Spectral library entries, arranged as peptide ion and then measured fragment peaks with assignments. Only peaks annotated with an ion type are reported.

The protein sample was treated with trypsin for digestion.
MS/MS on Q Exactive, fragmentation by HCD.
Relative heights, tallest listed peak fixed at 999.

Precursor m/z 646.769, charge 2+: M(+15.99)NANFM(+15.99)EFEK
1145.499 ... 86 [y9]
1081.495 ... 72 [y9-CH4SO]
1031.452 ... 232 [y8]
967.451 ... 252 [y8-CH4SO]
960.413 ... 332 [y7]
943.387 ... 69 [y7-NH3]
896.414 ... 320 [y7-CH4SO]
846.370 ... 263 [y6]
782.372 ... 213 [y6-CH4SO]
699.301 ... 243 [y5]
635.303 ... 158 [y5-CH4SO]
552.267 ... 221 [y4]
534.257 ... 132 [y4-H2O]
430.140 ... 61 [b4-NH3]
424.154 ... 147 [int FM(+15.99)E]
423.224 ... 323 [y3]
333.123 ... 341 [b3]
316.096 ... 157 [b3-NH3]
315.112 ... 54 [b3-H2O]
277.118 ... 72 [int EF]
277.086 ... 92 [int M(+15.99)E]
276.155 ... 223 [y2]
269.124 ... 219 [b3-CH4SO]
262.085 ... 999 [b2]
258.145 ... 278 [y2-H2O]
245.059 ... 380 [b2-NH3]
198.087 ... 370 [b2-CH4SO]
186.087 ... 82 [int NA]
147.113 ... 533 [y1]
130.086 ... 326 [y1-NH3]
129.102 ... 459 [y1-H2O]
120.081 ... 494 [imm F]
102.055 ... 138 [imm E]
Confidence in the match: near certain, 99%